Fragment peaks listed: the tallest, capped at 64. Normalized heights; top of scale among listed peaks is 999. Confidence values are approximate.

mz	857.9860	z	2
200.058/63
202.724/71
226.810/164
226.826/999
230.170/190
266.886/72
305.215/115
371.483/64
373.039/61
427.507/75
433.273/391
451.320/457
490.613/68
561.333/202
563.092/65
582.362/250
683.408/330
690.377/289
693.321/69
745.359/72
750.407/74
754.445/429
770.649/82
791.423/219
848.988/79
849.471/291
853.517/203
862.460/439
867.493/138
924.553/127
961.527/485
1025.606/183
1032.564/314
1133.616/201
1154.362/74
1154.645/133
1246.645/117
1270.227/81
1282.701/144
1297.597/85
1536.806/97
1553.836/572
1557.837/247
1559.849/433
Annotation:
| m/z | ion |
|---|---|
| 451.320 | y1 |
| 582.362 | y2 |
| 683.408 | y3 |
| 754.445 | y4 |
| 853.517 | y5 |
| 924.553 | y6 |
| 1025.606 | y7 |
| 1154.645 | y8 |
| 1282.701 | y9 |
| 433.273 | b1 |
| 561.333 | b2 |
| 690.377 | b3 |
| 791.423 | b4 |
| 862.460 | b5 |
| 961.527 | b6 |
| 1032.564 | b7 |
| 1133.616 | b8 |
| 1246.645 | b9-H2O |
| 848.988 | precursor-H2O++ |
| 849.471 | precursor-NH3++ |
| 305.215 | cleaved tag |
Candidates: {"(+304.21)-QQETAVATMK(+304.21)": "99%"}
PTMs: a TMTpro tag on the N-terminus and a TMTpro tag on K10
Molecular formula: C61[13C]14H129N15[15N]4O23S
Monoisotopic mass: 1713.9581 Da
Precursor error: -0.4 ppm
Explained intensity: 58%
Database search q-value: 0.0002
Precursor neutral mass: 1713.957 Da
Residues the ladder does not order: none

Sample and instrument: Digested with trypsin. The instrument in this experiment was Orbitrap Fusion Lumos.